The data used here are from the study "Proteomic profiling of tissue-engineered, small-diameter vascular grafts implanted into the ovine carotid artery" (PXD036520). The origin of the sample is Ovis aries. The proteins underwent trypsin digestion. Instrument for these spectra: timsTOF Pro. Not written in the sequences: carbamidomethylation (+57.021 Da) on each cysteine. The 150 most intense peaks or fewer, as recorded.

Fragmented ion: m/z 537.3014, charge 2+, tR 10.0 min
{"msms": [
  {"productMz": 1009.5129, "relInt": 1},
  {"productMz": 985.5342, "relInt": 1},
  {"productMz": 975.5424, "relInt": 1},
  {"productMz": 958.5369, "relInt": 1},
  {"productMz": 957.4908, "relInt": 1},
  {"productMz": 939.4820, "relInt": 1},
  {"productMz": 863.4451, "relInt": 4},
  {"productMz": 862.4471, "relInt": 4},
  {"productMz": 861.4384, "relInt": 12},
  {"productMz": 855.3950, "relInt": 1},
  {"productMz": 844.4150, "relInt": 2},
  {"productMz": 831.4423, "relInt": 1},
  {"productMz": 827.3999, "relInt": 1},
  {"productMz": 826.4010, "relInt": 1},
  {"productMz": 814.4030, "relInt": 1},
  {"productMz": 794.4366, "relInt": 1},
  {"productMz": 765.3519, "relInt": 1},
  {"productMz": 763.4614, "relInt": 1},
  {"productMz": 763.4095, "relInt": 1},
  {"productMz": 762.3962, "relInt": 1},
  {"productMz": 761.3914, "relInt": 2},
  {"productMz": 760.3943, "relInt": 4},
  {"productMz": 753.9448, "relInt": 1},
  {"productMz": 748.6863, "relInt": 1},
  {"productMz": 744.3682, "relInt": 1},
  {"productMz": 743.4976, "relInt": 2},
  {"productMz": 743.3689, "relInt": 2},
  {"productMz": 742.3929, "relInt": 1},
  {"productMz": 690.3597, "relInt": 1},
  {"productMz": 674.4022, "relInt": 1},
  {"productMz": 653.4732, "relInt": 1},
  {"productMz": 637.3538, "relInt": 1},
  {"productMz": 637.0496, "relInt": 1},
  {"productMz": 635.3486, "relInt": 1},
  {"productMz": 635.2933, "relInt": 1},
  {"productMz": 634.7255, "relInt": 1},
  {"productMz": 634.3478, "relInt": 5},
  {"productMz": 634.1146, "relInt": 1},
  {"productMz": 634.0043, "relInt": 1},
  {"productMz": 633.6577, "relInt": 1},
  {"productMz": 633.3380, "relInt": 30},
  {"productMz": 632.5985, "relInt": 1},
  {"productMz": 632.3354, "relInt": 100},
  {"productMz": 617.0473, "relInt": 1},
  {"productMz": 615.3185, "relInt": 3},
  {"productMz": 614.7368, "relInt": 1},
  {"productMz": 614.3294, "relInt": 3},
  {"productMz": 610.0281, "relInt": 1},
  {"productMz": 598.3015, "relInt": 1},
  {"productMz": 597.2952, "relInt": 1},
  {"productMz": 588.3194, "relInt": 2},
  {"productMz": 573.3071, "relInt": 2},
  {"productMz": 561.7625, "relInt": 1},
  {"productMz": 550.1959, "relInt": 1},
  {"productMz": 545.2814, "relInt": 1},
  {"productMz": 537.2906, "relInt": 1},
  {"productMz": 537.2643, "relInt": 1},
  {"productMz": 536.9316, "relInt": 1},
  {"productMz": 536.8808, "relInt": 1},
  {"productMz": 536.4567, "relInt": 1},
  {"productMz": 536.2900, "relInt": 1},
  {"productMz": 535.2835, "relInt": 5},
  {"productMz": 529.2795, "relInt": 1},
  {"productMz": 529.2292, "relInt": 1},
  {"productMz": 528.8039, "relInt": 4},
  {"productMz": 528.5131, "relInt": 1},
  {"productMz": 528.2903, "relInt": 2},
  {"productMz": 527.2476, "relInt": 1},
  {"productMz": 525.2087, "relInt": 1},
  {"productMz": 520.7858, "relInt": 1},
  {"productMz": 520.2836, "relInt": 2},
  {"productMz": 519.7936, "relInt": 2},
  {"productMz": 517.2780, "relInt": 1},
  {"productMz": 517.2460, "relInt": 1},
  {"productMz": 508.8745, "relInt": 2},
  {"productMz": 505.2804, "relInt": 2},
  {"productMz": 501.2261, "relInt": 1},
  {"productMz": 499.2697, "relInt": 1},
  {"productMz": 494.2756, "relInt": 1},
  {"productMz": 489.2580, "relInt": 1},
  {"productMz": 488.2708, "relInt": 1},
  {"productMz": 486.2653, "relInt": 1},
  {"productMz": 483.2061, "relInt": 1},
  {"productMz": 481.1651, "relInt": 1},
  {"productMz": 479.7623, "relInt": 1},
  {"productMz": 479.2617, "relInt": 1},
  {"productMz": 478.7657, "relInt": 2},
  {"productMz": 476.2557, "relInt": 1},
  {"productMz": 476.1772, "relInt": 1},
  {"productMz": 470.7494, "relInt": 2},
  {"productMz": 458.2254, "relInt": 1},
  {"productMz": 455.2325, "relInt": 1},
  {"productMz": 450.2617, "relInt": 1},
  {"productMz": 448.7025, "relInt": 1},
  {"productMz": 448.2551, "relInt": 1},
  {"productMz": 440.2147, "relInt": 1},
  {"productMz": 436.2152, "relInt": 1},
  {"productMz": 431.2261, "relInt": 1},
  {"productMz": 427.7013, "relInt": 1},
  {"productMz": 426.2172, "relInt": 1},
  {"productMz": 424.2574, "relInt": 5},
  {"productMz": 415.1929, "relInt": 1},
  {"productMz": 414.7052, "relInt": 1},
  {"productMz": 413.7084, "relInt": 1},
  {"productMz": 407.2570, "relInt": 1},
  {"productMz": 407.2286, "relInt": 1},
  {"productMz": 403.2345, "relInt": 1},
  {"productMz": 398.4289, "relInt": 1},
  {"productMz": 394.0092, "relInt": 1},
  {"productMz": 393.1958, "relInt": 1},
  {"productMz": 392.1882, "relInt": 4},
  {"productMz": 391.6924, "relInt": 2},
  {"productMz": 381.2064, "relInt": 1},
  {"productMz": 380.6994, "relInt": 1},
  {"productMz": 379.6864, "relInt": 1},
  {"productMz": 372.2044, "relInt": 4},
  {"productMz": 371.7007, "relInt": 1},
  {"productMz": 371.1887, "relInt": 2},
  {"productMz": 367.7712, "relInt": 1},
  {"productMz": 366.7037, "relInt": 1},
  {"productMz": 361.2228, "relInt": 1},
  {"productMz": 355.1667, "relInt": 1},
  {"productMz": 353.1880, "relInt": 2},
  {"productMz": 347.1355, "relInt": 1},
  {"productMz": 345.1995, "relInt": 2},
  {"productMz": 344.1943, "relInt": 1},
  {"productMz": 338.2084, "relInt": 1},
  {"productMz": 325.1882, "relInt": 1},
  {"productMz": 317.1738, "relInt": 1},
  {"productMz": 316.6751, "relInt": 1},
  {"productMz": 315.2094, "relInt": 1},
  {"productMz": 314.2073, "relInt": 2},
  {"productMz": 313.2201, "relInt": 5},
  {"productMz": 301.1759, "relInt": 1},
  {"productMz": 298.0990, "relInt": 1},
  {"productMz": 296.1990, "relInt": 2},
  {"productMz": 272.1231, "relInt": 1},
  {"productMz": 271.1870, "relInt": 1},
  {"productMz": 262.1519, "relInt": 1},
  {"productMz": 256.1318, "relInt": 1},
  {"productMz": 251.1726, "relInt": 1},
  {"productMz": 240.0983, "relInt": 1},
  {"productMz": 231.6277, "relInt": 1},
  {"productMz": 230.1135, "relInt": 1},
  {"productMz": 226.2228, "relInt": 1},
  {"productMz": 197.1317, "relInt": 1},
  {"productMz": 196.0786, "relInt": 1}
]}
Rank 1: VLTQPSSVSR (prob. 0.90)
Molecular formula: C45H80N14O16 | Theoretical neutral mass: 1072.5877 Da | Intensity explained: 63% | Cleavages seen: 7 of 9 | Precursor neutral mass: 1072.588 Da | Order not fixed by the main ion series: V1-L2, S9-R10
Fragment matches: 230.11 int(TQ); 262.15 y2; 272.12 int(PSS); 296.20 b3-H2O; 314.21 b3; 315.21 b3 iso1; 316.68 y6++; 344.19 y3-NH3; 361.22 y3; 380.70 y7++; 424.26 b4-H2O; 431.23 y8++; 448.26 y4; 458.23 int(PSSVS); 478.77 y9-H2O++; 528.29 precursor-H2O++; 535.28 y5; 536.29 y5 iso1; 614.33 y6-H2O; 632.34 y6; 633.34 y6 iso1; 743.37 y7-NH3; 744.37 y7-NH3 iso1; 760.39 y7; 761.39 y7 iso1; 762.40 y7 iso2; 794.44 b8-H2O; 844.42 y8-NH3; 861.44 y8; 862.45 y8 iso1; 863.45 y8 iso2; 957.49 y9-NH3